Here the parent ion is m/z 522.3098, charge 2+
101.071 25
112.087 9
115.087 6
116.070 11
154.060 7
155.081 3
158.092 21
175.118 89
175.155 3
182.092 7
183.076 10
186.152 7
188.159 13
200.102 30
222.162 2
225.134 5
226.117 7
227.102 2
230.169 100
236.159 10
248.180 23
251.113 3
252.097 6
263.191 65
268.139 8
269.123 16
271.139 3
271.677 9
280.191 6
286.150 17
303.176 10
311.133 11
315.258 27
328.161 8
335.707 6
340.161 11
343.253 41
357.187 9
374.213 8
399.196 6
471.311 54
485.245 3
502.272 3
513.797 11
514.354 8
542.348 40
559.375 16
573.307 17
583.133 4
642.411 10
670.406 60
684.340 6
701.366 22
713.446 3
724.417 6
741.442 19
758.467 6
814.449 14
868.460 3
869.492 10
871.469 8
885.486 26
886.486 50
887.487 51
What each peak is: 175.118 (y1 +R) | 303.176 (y2 +Q) | 374.213 (y3 +A) | 502.272 (y4 +Q) | 573.307 (y5 +A) | 701.366 (y6 +Q) | 343.253 (b1 +[TMT6plex]-L) | 471.311 (b2 +Q) | 542.348 (b3 +A) | 670.406 (b4 +Q) | 741.442 (b5 +A) | 158.092 (y1-NH3) | 286.150 (y2-NH3) | 357.187 (y3-NH3) | 485.245 (y4-NH3) | 684.340 (y6-NH3) | 724.417 (b5-NH3) | 315.258 (a1) | 514.354 (a3) | 642.411 (a4) | 713.446 (a5) | 513.797 (parent-NH3^2+) | 200.102 (int. QA) | 271.139 (int. AQA) | 328.161 (int. QAQ) | 399.196 (int. QAQA) | 101.071 (Q immonium) | 112.087 (R-NH3 immonium) | 230.169 (whole tag)
Candidate sequences:
- [TMT6plex]-LQAQAQR (99%)
Modifications: a TMT 6/10/11-plex tag on the N-terminus
Formula: C41[13C]4H79N14[15N]O13
Theoretical neutral mass: 1042.6086 Da
Mass error: -3.4 ppm
Protein: Coiled-coil domain-containing protein 88B (Ccdc88b, Q4QRL3)
Residues: 753-759
Observed mass: 1042.605 Da
Residues the ladder does not order: none

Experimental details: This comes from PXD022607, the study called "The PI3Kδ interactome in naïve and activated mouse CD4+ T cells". Sample origin: Mus musculus. Conditions of this sample: material: CD4+ T cell blasts; extract: streptavidin affinity purification; mixed: p110δ-AviTag vs control pull-down, unstimulated vs TCR-stimulated. The digest was prepared with trypsin. Spectra were recorded on Q Exactive Plus using HCD fragmentation.